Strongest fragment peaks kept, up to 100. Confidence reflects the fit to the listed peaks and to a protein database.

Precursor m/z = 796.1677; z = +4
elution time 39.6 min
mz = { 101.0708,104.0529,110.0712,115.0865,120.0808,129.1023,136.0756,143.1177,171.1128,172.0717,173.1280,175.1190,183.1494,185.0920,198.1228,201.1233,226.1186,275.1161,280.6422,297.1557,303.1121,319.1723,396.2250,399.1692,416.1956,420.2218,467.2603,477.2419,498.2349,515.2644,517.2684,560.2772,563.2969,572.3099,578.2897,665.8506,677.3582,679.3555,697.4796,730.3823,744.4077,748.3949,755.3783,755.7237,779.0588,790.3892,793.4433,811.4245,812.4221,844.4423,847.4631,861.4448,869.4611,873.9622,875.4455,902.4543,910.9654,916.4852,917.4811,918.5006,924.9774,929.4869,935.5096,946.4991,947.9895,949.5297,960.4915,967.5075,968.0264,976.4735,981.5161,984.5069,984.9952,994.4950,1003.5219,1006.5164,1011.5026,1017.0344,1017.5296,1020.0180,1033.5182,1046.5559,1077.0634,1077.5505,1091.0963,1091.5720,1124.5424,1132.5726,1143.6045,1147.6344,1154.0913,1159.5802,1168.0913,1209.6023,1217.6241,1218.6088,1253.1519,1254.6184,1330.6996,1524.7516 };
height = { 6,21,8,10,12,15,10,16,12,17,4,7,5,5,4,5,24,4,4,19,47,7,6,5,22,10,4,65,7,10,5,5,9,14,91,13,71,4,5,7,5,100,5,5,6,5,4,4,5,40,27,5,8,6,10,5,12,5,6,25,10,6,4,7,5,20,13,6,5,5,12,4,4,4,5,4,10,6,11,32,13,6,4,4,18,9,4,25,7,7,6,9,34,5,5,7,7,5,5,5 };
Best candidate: NGMLVAQDFFRKNGLEFAPQAVAVTGTGSR [high]
Mods: none | Chemical formula: C140H221N41O42S | Calculated monoisotopic mass: 3180.6139 Da | Intensity explained: 68% | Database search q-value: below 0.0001 | Protein match: Glucose-6-phosphate isomerase (pgi, B2UNS2) | Position in protein: 179-208 | Protein's organism: Akkermansia muciniphila | Observed mass: 3180.642 Da
Fragment ions:
- 101.0708: Q immonium
- 104.0529: M immonium
- 120.0808: F immonium
- 143.1177: internal VA-CO
- 171.1128: internal VA
- 172.0717: b2+
- 173.1280: internal VT-CO
- 175.1190: y1+
- 198.1228: internal PQ-CO
- 201.1233: internal VT
- 226.1186: internal PQ
- 275.1161: a3+
- 280.6422: y6-H2O++
- 297.1557: internal APQ
- 303.1121: b3+
- 319.1723: y3+
- 396.2250: internal PQAV
- 399.1692: b4-NH3+
- 416.1956: b4+
- 420.2218: y4+
- 467.2603: internal PQAVA
- 477.2419: y5+
- 498.2349: b5-NH3+
- 515.2644: b5+
- 560.2772: y6-H2O+
- 563.2969: y12-H2O++
- 572.3099: y12++
- 578.2897: y6+
- 677.3582: y7+
- 730.3823: y8-H2O+
- 748.3949: y8+
- 755.3783: b20+++
- 779.0588: b21+++
- 847.4631: y9+
- 902.4543: b25+++
- 910.9654: b16++
- 918.5006: y10+
- 984.5069: b17++
- 1011.5026: b18-NH3++
- 1020.0180: b18++
- 1046.5559: y11+
- 1132.5726: b20++
- 1143.6045: y12+
- 1159.5802: b21-NH3++
- 1168.0913: b21++
- 1217.6241: b22++
- 1253.1519: b23++

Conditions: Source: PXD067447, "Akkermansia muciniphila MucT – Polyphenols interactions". Sample origin: Akkermansia muciniphila ATCC BAA-835. Sample details: strain: MucT (ATCC BAA-835); material: cells; medium: basal medium; treatment: vehicle control; time: 21 h. Enzyme used for proteolysis: trypsin. Fragmentation was carried out by HCD, with Orbitrap Exploris 480 as the instrument.